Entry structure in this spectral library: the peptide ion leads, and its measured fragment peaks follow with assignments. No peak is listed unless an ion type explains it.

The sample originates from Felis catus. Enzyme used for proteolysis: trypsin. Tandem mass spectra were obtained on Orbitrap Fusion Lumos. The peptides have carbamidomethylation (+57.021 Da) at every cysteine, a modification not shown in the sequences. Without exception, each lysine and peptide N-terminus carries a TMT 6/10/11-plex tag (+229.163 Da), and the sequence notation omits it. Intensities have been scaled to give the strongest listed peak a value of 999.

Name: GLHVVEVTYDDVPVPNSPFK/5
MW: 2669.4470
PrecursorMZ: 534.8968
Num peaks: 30
136.075 232 Imm-Y
169.133 204 internal VP-CO
197.128 96 internal VP
212.102 280 internal PN
230.170 101 cleaved tag
269.171 265 b3++
299.134 305 internal PNS
310.702 293 y3++
318.705 346 b4++
345.212 168 y4-H2O++
368.239 233 b5++
376.275 411 y1
432.760 999 b6++
459.765 363 y6++
482.295 275 b7++
495.172 95 internal TYDD
523.344 437 y2
523.813 587 b8-H2O++
532.818 206 b8++
537.334 362 b3
620.396 601 y3
636.402 223 b4
671.864 130 b10++
707.428 305 y4
729.376 336 b11++
735.470 165 b5
821.469 110 y5
864.513 191 b6
918.521 287 y6
963.578 148 b7
Assignment confidence: 99%

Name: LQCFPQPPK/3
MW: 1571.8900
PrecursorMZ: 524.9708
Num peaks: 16
120.081 611 Imm-F
226.118 231 internal PQ
230.170 313 cleaved tag
285.694 382 y3++
343.255 149 b1
376.276 804 y1
471.313 338 b2
473.329 764 y2
570.381 999 y3
603.349 214 a3
631.344 777 b3
681.415 136 y4-NH3
750.416 372 a4
778.412 645 b4
795.493 90 y5
1003.522 229 b6
Assignment confidence: 99%

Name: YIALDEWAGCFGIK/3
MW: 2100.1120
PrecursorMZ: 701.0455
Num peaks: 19
102.055 73 Imm-E
120.080 295 Imm-F
136.075 74 Imm-Y
159.091 534 Imm-W
230.169 458 cleaved tag
376.275 999 y1
489.359 132 y2
506.316 180 b2
546.380 693 y3
577.354 222 b3
690.436 160 b4
693.447 258 y4
805.463 486 b5
853.473 62 y5
910.498 349 y6
934.504 792 b6
1092.588 72 a7
1120.579 114 b7
1248.641 75 b9
Assignment confidence: 99%

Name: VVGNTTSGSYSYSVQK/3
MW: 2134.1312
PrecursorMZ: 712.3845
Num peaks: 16
136.076 731 Imm-Y
230.170 743 cleaved tag
376.276 617 y1
428.308 168 b2
487.309 271 y2-NH3
504.335 999 y2
599.373 249 b4
603.403 345 y3
690.435 722 y4
700.420 289 b5
801.466 380 b6
853.497 344 y5
940.530 379 y6
945.518 204 b8
1014.541 475 b9-H2O
1032.552 430 b9
Assignment confidence: 99%